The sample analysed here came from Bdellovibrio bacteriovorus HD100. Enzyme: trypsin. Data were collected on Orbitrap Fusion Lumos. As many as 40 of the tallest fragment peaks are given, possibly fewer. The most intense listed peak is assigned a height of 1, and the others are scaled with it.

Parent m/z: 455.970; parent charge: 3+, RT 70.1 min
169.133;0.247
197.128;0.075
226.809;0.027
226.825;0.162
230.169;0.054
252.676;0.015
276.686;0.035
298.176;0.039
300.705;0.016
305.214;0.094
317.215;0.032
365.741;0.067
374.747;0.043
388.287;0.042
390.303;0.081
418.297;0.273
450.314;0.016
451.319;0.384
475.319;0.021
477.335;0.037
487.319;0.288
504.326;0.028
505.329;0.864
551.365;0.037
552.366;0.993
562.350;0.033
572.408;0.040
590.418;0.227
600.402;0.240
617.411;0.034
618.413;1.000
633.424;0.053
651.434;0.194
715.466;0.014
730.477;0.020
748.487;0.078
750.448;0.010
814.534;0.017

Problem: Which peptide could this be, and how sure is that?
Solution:
* (+304.21)-ISLPVTK(+304.21) (99%)

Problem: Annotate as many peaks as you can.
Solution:
451.32  y1
552.37  y2
276.69  y2(2+)
651.43  y3
748.49  y4
374.75  y4(2+)
418.30  b1
505.33  b2
618.41  b3
715.47  b4
814.53  b5
633.42  y3-H2O
317.22  y3-H2O(2+)
730.48  y4-H2O
365.74  y4-H2O(2+)
487.32  b2-H2O
600.40  b3-H2O
390.30  a1
477.34  a2
590.42  a3
169.13  internal PV-CO
197.13  internal PV
298.18  internal SLP
305.21  cleaved tag

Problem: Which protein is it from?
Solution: Protease (Bd1077, Q6MNZ5), residues 48 to 54.

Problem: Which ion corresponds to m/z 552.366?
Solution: The ion at m/z 552.366 is y2, corresponding to the last 2 residues (TK), charge 1+.